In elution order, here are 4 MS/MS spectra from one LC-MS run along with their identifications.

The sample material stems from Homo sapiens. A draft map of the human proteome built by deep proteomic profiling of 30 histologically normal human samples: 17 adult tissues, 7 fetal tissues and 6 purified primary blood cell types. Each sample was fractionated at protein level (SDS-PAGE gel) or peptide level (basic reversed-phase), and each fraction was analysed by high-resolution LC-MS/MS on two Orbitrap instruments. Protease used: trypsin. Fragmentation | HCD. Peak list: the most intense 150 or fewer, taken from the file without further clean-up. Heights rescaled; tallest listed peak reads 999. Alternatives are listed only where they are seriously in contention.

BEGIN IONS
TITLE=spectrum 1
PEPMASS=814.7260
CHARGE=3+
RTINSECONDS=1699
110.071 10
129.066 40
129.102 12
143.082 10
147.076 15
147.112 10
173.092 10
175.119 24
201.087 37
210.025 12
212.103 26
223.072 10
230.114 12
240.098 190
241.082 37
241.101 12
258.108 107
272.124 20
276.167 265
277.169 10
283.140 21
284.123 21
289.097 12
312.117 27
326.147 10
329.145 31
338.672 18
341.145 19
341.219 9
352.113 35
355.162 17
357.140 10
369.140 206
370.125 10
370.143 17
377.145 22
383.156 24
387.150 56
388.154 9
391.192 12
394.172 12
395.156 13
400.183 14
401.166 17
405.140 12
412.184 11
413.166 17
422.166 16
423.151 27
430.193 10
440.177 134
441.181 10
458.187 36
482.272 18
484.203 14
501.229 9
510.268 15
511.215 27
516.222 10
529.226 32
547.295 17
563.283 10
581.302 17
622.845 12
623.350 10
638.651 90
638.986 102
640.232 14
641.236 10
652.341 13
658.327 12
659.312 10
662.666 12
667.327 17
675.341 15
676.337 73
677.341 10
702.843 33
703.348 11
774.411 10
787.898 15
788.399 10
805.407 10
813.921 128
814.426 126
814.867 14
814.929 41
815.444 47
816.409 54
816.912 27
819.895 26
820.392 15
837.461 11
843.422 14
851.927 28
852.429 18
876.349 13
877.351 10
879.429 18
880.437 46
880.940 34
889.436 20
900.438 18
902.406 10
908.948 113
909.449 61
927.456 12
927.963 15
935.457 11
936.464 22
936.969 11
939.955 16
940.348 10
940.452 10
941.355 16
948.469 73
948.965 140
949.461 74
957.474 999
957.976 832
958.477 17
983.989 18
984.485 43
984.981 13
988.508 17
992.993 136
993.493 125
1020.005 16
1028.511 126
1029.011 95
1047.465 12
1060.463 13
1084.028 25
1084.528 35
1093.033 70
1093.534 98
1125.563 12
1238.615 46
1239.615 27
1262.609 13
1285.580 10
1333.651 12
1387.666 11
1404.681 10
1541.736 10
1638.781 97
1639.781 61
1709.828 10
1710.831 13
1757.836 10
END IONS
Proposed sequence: EQEAAPGGAGGLAAGKASGADERDTR 99%
Error: +1.3 ppm | Backbone bonds with an ion: 17 of 25
Annotation:
129.066 int GA
143.082 int AA
173.092 int EA-CO
175.119 y1+
201.087 int EA
212.103 int PGG
230.114 a2+
240.098 b2-H2O+
241.082 b2-NH3+
241.101 b2-H2O+ iso1
258.108 b2+
272.124 int EAA
276.167 y2+
277.169 y2+ iso1
283.140 int APGG
329.145 int QEA
338.672 y5++
369.140 b3-H2O+
370.125 b3-NH3+
370.143 b3-H2O+ iso1
387.150 b3+
388.154 b3+ iso1
391.192 y3+
400.183 int QEAA
430.193 a4+
440.177 b4-H2O+
441.181 b4-H2O+ iso1
458.187 b4+
501.229 a5+
511.215 b5-H2O+
529.226 b5+
547.295 y4+
658.327 y5-H2O+
659.312 y5-NH3+
667.327 y13++
676.337 y5+
677.341 y5+ iso1
702.843 y14++
703.348 y14++ iso1
787.898 y16++
788.399 y16++ iso1
816.409 y17++
816.912 y17++ iso1
843.422 y18-NH3++
851.927 y18++
852.429 y18++ iso1
880.437 y19++
880.940 y19++ iso1
900.438 y20-NH3++
908.948 y20++
909.449 y20++ iso1
948.469 y21-H2O++
948.965 y21-NH3++
949.461 y21-NH3++ iso1
957.474 y21++
957.976 y21++ iso1
958.477 y21++ iso2
983.989 y22-H2O++
984.485 y22-NH3++
984.981 y22-NH3++ iso1
992.993 y22++
993.493 y22++ iso1
1020.005 y23-NH3++
1028.511 y23++
1029.011 y23++ iso1
1060.463 y10-NH3+
1084.028 y24-H2O++
1084.528 y24-H2O++ iso1
1093.033 y24++
1093.534 y24++ iso1
1262.609 y12+
1333.651 y13+
1387.666 y14-NH3+
1404.681 y14+

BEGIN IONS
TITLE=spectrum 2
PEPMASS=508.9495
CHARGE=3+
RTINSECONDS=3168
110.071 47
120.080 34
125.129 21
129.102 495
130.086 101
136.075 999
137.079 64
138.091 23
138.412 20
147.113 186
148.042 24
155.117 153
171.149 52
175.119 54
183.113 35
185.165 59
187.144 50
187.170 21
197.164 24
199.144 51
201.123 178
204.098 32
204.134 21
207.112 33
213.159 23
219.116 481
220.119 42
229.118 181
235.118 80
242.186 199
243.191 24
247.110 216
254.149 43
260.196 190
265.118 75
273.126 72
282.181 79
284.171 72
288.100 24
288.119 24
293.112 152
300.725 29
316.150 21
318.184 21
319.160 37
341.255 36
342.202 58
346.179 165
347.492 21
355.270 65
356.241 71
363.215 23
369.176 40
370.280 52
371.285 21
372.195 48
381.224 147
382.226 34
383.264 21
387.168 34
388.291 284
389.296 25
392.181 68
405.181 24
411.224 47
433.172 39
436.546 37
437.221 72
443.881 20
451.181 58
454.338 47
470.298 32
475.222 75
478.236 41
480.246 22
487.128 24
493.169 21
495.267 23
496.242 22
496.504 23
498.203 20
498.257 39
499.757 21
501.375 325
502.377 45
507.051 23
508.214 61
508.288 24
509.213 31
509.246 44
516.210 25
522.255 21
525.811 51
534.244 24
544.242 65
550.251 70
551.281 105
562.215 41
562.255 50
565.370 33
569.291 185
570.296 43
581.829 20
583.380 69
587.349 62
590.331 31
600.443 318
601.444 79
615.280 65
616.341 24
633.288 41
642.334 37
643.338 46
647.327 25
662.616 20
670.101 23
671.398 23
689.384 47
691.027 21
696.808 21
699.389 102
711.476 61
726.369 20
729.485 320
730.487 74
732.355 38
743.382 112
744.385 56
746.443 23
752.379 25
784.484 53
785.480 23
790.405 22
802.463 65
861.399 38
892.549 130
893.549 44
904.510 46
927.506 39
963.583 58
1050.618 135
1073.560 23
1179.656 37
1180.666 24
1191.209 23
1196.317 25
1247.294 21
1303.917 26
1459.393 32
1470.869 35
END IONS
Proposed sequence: M[Oxidation]VVESAYEVIKLK 99%
Error: -0.2 ppm | Backbone bonds with an ion: 11 of 12
Annotation:
129.102 y1-H2O+
130.086 y1-NH3+
136.075 imm. Y
137.079 imm. Y iso1
147.113 y1+
171.149 int VV-CO
183.113 b2-CH4SO+
185.165 int VI-CO
199.144 int VV
201.123 int VE-CO
213.159 int VI
219.116 a2+
220.119 a2+ iso1
229.118 int VE
242.186 y2-H2O+
243.191 y2-H2O+ iso1
247.110 b2+
260.196 y2+
265.118 int YE-CO
282.181 b3-CH4SO+
288.119 int ESA
293.112 int YE
300.725 y5++
316.150 int VES
318.184 a3+
341.255 int VIK
342.202 int EVI
346.179 b3+
355.270 int IKL
356.241 y6-H2O++
370.280 y3-H2O+
371.285 y3-H2O+ iso1
388.291 y3+
389.296 y3+ iso1
392.181 int YEV
411.224 b4-CH4SO+
451.181 int ESAY
454.338 int VIKL
470.298 int EVIK
475.222 b4+
498.257 b5-CH4SO+
501.375 y4+
502.377 y4+ iso1
525.811 y9++
544.242 b5-H2O+
562.255 b5+
569.291 b6-CH4SO+
570.296 b6-CH4SO+ iso1
590.331 y10++
600.443 y5+
601.444 y5+ iso1
615.280 b6-H2O+
633.288 b6+
711.476 y6-H2O+
729.485 y6+
730.487 y6+ iso1
732.355 b7-CH4SO+
861.399 b8-CH4SO+
892.549 y7+
893.549 y7+ iso1
963.583 y8+
1050.618 y9+
1179.656 y10+
1180.666 y10+ iso1

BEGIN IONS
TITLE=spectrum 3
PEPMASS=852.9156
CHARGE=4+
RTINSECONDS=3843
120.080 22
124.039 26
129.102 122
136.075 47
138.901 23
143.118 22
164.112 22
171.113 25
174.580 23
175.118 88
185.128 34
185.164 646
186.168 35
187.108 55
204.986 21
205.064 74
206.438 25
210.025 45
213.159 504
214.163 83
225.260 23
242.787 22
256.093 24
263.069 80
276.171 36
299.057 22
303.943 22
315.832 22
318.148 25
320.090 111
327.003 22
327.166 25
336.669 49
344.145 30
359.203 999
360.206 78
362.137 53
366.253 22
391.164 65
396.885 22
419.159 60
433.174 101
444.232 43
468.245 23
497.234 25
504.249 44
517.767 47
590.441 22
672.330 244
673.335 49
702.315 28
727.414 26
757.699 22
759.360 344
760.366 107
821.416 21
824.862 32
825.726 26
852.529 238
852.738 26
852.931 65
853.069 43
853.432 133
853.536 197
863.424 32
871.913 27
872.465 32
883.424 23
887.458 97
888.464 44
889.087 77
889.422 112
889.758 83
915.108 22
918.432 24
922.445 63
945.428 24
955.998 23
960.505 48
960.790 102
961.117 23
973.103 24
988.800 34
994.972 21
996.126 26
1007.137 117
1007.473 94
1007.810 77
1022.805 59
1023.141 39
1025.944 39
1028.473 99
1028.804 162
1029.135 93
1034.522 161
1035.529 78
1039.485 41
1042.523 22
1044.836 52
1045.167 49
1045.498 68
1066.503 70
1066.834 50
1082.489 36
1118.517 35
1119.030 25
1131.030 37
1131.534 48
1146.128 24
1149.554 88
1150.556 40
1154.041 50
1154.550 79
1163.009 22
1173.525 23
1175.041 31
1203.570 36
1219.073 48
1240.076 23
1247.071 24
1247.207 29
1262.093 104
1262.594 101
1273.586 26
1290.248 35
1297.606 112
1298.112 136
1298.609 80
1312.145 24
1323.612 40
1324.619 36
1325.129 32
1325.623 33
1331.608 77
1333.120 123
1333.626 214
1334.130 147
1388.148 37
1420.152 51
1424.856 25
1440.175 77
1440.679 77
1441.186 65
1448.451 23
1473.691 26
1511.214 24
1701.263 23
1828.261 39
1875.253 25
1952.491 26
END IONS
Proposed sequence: IVIGM[Oxidation]DVAASEFYRDGKYDLDFKSPTDPSR 99%
Error: -0.3 ppm | Backbone bonds with an ion: 15 of 29
Annotation:
120.080 imm. F
136.075 imm. Y
143.118 int IG-CO
171.113 int IG
175.118 y1+
185.164 a2+
186.168 a2+ iso1
205.064 int GM[Oxidation]
213.159 b2+
214.163 b2+ iso1
263.069 int M[Oxidation]D
276.171 int FK
318.148 int IGM[Oxidation]
320.090 int GM[Oxidation]D
336.669 y6++
344.145 int DLD
359.203 y3+
360.206 y3+ iso1
362.137 int M[Oxidation]DV
419.159 int GM[Oxidation]DV
433.174 int IGM[Oxidation]D
444.232 y8++
517.767 y9++
672.330 y6+
673.335 y6+ iso1
759.360 y7+
760.366 y7+ iso1
863.424 y15++
887.458 y8+
888.464 y8+ iso1
889.087 y23+++
889.422 y23+++ iso1
889.758 y23+++ iso2
1028.473 y27+++
1028.804 y27+++ iso1
1029.135 y27+++ iso2
1034.522 y9+
1035.529 y9+ iso1
1149.554 y10+
1150.556 y10+ iso1
1154.041 y19++
1154.550 y19++ iso1
1262.093 y21++
1262.594 y21++ iso1
1297.606 y22++
1298.112 y22++ iso1
1298.609 y22++ iso2
1333.120 y23++
1333.626 y23++ iso1
1334.130 y23++ iso2
1440.175 y25++
1440.679 y25++ iso1
1441.186 y25++ iso2

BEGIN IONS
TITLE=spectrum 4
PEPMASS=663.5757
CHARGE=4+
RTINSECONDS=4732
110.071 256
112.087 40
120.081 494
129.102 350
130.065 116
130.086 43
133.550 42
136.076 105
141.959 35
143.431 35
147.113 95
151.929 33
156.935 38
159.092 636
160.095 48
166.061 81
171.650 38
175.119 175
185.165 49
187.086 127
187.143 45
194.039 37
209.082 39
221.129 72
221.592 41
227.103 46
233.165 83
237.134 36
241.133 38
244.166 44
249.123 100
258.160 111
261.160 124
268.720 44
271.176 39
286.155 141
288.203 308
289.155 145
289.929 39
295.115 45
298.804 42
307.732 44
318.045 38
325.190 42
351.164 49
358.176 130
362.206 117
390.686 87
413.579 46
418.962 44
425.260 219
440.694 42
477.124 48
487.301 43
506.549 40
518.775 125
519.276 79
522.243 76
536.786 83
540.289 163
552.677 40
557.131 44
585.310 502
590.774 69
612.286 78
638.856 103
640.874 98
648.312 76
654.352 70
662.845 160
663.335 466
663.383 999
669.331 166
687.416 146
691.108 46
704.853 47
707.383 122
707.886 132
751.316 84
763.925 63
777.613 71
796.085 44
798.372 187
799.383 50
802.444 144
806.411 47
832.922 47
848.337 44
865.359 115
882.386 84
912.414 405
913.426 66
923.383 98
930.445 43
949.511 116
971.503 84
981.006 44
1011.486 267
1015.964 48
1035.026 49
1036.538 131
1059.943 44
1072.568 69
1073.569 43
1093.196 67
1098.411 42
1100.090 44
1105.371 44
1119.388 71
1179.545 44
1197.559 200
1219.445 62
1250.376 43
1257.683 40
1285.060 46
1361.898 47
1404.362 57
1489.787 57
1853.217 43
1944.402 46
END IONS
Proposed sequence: [Carbamyl]-GIWHNDNKSFLVWVNEEDHLR 99%
Error: +2.3 ppm | Backbone bonds with an ion: 10 of 20
Annotation:
110.071 imm. H
112.087 imm. R-NH3
120.081 imm. F
159.092 imm. W
160.095 imm. W iso1
175.119 y1+
271.176 y2-NH3+
288.203 y2+
390.686 y6-H2O++
425.260 y3+
440.694 b7++
540.289 y4+
590.774 y9-NH3++
669.331 y5+
798.372 y6+
799.383 y6+ iso1
912.414 y7+
1011.486 y8+
1179.545 y9-H2O+
1197.559 y9+